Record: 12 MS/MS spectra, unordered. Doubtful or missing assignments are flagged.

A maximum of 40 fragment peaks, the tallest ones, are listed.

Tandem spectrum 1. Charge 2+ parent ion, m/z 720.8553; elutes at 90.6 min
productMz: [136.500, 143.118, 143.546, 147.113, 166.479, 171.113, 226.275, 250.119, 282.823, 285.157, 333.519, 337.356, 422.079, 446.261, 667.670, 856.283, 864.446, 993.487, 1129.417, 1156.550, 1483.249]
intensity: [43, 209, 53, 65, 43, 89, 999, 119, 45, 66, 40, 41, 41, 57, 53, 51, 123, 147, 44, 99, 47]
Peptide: GLNYEEW[+3.9949]VEGLK (confidence 0.85)
Peak labels:
143.12,a2
147.11,y1
171.11,b2
285.16,b3
446.26,y4
864.45,y7
993.49,y8
1156.55,y9

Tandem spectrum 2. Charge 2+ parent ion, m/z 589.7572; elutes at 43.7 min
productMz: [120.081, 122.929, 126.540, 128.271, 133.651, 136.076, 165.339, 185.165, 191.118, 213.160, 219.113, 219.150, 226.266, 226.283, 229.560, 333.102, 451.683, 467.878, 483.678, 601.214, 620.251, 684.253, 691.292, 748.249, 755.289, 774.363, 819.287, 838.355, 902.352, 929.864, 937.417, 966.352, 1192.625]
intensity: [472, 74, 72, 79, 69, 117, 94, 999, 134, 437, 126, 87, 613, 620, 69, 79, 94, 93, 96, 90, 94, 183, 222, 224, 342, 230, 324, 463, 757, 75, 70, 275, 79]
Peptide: LVFAM[+15.9949]MC[+57.0215]M[+31.9898]K (confidence 0.55); or LVFAM[+15.9949]M[+31.9898]C[+57.0215]MK (confidence 0.30)
Peak labels, taking the likeliest candidate:
120.08,imm F
185.17,a2
213.16,b2
451.68,y7-CH4SO^2
483.68,y7^2
601.21,y4
684.25,y5-CH4SO
748.25,y5
755.29,y6-CH4SO
819.29,y6
902.35,y7-CH4SO
966.35,y7

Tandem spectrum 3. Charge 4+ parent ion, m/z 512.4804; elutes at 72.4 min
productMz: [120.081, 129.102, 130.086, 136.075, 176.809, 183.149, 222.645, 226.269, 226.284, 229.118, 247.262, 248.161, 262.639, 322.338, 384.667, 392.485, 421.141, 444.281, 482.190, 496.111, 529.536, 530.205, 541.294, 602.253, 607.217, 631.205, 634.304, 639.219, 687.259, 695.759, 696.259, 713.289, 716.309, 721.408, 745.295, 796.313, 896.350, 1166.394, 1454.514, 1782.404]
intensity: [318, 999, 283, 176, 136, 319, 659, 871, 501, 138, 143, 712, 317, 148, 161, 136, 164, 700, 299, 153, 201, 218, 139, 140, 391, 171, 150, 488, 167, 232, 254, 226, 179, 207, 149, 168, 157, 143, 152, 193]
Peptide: KVEEDDNFM[+15.9949]DLVNPVTK with a calcium ion in place of two protons (+37.947 Da) (unlocalised) (confidence 0.40)
Peak labels:
120.08,imm F
129.10,y1-H2O
130.09,y1-NH3
222.65,y4^2
248.16,y2
444.28,y4
541.29,y5-NH3
695.76,b11^2
696.26,b11^2 isotope
745.30,b12^2

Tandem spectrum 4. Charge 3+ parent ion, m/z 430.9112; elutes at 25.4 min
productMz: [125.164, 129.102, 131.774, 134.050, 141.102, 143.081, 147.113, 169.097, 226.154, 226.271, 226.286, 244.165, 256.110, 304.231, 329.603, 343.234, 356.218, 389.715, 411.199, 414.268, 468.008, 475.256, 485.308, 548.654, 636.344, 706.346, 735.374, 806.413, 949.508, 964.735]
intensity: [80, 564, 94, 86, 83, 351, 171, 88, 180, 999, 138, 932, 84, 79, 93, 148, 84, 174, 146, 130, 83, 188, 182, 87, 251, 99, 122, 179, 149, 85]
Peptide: AAAKPAAD[-18.0106]GAAAVPK (confidence 0.80)
Peak labels:
129.10,y1-H2O
141.10,int PA-CO
143.08,b2
147.11,y1
169.10,int PA
226.15,y2-H2O
244.17,y2
343.23,y3
414.27,y4
475.26,y11^2
485.31,y5
735.37,b9
806.41,b10
949.51,y11

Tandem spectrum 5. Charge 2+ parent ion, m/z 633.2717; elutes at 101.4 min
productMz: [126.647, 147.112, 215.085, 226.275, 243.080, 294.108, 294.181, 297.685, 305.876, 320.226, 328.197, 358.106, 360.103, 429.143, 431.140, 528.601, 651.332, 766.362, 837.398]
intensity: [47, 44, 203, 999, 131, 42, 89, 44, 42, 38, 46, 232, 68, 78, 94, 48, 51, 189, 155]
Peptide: C[+39.9949]VDAADDEIFK (confidence 0.75)
Peak labels:
147.11,y1
215.09,a2
243.08,b2
294.18,y2
358.11,b3
360.10,int DDE
429.14,b4
431.14,int ADDE
651.33,y5
766.36,y6
837.40,y7

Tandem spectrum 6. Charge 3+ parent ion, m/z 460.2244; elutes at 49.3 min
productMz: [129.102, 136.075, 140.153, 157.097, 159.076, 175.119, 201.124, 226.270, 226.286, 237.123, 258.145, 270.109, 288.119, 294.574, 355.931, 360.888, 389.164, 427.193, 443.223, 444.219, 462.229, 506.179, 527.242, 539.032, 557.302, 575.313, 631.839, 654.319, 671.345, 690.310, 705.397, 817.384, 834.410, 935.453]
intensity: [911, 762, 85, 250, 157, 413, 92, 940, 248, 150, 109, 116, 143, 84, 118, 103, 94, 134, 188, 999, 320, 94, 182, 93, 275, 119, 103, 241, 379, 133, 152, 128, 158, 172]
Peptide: not identified

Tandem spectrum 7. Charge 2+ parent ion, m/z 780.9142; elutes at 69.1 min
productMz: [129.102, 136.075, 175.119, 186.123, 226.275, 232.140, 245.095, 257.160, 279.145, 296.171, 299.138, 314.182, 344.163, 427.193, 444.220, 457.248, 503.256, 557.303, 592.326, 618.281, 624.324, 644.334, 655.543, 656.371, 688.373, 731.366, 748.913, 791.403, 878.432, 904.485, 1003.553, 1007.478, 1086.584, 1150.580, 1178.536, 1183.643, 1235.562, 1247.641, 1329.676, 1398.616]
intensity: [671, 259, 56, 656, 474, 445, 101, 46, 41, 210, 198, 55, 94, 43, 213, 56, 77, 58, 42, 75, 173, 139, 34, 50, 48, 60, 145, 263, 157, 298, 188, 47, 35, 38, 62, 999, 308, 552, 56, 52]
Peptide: none found

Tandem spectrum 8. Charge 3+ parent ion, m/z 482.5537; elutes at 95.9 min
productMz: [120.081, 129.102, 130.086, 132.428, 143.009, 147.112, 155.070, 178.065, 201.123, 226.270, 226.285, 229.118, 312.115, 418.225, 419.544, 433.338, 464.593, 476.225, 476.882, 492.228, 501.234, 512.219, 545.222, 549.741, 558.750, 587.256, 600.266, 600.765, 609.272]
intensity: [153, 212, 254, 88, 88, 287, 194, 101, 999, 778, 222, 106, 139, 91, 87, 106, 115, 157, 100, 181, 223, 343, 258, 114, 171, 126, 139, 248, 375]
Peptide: DLTDAQILDFEK + a calcium ion in place of two protons (+37.947 Da) (site open) (confidence 0.40)
Peak labels:
120.08,imm F
129.10,y1-H2O
130.09,y1-NH3
147.11,y1
201.12,a2
229.12,b2
476.88,prec-NH3^3
492.23,y8-H2O^2
501.23,y8^2
549.74,y9-H2O^2
558.75,y9^2
600.27,y10-H2O^2
609.27,y10^2

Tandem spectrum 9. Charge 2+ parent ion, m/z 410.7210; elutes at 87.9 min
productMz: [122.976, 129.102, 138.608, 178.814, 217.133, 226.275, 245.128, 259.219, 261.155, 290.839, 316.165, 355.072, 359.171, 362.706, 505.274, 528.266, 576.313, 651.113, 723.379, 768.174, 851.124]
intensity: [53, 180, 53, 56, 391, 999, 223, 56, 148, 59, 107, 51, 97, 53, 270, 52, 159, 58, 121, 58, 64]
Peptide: PFAPFNK (confidence 0.98)
Peak labels:
129.10,y1-H2O
217.13,a2
245.13,b2
261.16,y2
316.17,b3
359.17,int PFN
505.27,y4
576.31,y5
723.38,y6

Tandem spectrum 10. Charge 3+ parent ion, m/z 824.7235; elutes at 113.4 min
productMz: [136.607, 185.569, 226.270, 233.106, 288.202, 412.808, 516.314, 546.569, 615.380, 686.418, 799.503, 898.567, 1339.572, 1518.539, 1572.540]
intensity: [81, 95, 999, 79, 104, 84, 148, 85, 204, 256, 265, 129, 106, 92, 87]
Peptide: APAGMSADDVDAN[+0.9840]GDGEVLAVLDLR (confidence 0.90)
Peak labels:
288.20,y2
516.31,y4
615.38,y5
686.42,y6
799.50,y7
898.57,y8

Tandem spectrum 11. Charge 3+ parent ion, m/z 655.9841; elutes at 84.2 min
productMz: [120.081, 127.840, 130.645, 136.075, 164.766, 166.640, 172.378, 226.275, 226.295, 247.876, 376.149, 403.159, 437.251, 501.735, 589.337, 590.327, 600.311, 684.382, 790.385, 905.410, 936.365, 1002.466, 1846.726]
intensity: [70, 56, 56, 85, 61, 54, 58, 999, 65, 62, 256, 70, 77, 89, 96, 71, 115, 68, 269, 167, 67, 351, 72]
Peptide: FKELAPYDPDW[+3.9949]YYVR (confidence 0.40)
Peak labels:
120.08,imm F
136.08,imm Y
376.15,int PYD
403.16,int PDW[+3.9949]
437.25,y3
501.74,y7^2
589.34,b5
600.31,y4
790.39,y5
905.41,y6
1002.47,y7

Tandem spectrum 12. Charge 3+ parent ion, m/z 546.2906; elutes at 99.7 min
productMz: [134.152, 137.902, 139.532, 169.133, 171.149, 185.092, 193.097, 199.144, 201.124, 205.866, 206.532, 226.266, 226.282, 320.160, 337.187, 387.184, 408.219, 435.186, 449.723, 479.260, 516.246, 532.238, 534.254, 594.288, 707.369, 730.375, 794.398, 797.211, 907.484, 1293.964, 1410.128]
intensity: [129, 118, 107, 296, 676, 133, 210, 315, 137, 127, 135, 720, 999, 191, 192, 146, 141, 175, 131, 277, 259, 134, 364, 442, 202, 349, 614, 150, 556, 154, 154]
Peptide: VVGYDPVLSLDAAW[+3.9949]K (confidence 0.90)
Peak labels:
171.15,a2
199.14,b2
201.12,int LS
320.16,y2-NH3
337.19,y2
387.18,int SLDA
408.22,y3
435.19,int VGYD
479.26,y4
516.25,b5-H2O
534.25,b5
594.29,y5
707.37,y6
730.38,b7
794.40,y7
907.48,y8

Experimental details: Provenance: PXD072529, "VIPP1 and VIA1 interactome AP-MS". The study covers Synechocystis sp. PCC 6803 and Chlamydomonas reinhardtii. Experimental condition: extract: co-immunoprecipitation eluate, in-gel trypsin digest. Proteins were cut into peptides with trypsin. Peptides were fragmented with HCD.